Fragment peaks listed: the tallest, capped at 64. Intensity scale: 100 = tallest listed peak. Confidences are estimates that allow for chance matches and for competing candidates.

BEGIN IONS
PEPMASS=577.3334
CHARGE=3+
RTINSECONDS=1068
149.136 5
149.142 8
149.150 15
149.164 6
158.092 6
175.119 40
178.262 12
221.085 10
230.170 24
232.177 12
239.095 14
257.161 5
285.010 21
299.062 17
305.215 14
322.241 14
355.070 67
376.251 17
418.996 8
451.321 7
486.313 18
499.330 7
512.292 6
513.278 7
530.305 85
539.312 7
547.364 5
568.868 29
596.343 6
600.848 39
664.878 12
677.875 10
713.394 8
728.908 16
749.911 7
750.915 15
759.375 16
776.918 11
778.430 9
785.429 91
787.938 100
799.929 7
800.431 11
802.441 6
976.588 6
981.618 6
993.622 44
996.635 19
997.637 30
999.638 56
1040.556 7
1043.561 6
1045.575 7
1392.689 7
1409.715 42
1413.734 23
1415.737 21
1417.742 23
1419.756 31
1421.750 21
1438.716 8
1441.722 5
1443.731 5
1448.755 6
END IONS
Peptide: [TMTpro]-AYK[TMTpro]GGDQQVR
How sure: 99%
Chemical formula: C63[13C]14H126N18[15N]4O22
Calculated monoisotopic mass: 1728.9768 Da
Precursor mass error: +0.9 ppm
Intensity explained: 25%
Measured neutral mass: 1728.978 Da
Ions assigned:
y4 530.305
y1 175.119
b6²⁺ 600.848
b3²⁺ 486.313
b1 376.251
y7 759.375
b8²⁺ 728.908
cleaved tag 305.215
b7²⁺ 664.878
y9²⁺ 677.875
y4-NH3 513.278
b2 539.312
y1-NH3 158.092
y4-H2O 512.292
y8²⁺ 596.343
y2-NH3 257.161

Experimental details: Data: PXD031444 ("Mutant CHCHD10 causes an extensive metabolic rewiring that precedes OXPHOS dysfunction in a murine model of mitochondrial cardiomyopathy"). Species: Mus musculus. The study asks how mutant CHCHD10 drives metabolic rewiring and the mitochondrial integrated stress response in the heart before bioenergetic failure. Heart tissue from CHCHD10 knock-in mutant mice and wild-type controls was profiled by proteomics. Conditions of this sample: material: heart. Enzyme used for proteolysis: trypsin. MS2 spectra: HCD, acquired on Orbitrap Fusion Lumos.